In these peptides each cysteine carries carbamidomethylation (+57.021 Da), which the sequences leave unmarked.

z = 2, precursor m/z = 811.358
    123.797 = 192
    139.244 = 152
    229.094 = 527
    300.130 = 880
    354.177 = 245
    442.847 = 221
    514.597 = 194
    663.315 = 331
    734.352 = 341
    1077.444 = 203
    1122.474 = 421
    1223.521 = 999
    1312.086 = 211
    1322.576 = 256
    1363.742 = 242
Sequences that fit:
  NNAVTGSEDAHTDYK, 90%
Bond coverage: 6 of 14; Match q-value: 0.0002; From protein: UDP-N-acetylglucosamine transferase subunit ALG13 (ALG13, Q9NP73); Protein positions: 397-411; Protein's organism: Homo sapiens; Measured neutral mass: 1620.701 Da; Residues whose order the peaks leave open: G6-D9, H11-K15
Matched peaks:
b(2) 229.094
b(3) 300.130
y(5) 663.315
y(6) 734.352
y(10) 1122.474
y(11) 1223.521
y(12) 1322.576

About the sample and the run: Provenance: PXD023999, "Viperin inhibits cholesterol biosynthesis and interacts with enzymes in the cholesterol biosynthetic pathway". The sample material stems from Homo sapiens. Proteolysis was carried out with trypsin. The peptide ions were fragmented by HCD; the mass spectrometer was Orbitrap Fusion.